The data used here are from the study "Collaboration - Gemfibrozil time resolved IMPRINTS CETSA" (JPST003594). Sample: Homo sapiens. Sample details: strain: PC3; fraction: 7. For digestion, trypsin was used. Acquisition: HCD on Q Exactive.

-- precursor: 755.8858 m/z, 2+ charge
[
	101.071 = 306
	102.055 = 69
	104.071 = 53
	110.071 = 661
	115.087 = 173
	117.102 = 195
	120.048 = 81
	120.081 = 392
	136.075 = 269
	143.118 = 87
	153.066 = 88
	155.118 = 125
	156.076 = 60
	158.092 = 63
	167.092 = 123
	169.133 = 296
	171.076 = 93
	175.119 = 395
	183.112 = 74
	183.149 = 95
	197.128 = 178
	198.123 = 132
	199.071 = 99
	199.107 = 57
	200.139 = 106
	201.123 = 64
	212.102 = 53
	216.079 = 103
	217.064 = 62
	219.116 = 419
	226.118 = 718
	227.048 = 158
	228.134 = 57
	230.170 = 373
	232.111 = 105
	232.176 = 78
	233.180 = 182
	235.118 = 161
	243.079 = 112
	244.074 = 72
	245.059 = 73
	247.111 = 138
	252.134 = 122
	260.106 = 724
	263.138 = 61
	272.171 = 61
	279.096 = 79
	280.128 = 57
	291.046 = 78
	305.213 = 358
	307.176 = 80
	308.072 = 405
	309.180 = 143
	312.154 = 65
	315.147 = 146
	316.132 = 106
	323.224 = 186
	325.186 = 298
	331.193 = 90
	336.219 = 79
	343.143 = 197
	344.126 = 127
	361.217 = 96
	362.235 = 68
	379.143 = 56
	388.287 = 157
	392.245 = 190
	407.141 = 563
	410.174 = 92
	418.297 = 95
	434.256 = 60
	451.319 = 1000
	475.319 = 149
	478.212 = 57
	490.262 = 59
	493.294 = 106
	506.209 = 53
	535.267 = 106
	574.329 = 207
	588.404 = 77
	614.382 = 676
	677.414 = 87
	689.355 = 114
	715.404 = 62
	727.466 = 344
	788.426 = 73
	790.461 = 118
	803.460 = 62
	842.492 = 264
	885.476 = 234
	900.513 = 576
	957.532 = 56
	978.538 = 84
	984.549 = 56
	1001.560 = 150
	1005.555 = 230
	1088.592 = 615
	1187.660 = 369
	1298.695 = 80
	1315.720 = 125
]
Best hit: VC[+57.0215]M[+15.9949]VYDLYK[+304.2071] - 0.99
Chemical formula: C62[13C]7H108N12[15N]2O19S2
Calculated monoisotopic mass: 1509.7532 Da
Intensity explained: 29%
Backbone bonds with an ion: 7 of 8
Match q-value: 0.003
From protein: Bifunctional purine biosynthesis protein ATIC (ATIC, P31939)
Position in protein: 286-294
Precursor neutral mass: 1509.757 Da
Fragment matches:
immonium Y	136.075
a2	232.111
b2	260.106
intact tag	305.213
b3-CH4SO	343.143
a3	379.143
b3	407.141
M[+15.9949]VY internal	410.174
y1	451.319
a4	478.212
b4	506.209
y2	614.382
y3	727.466
y4	842.492
y5	1005.555
y7-CH4SO	1187.660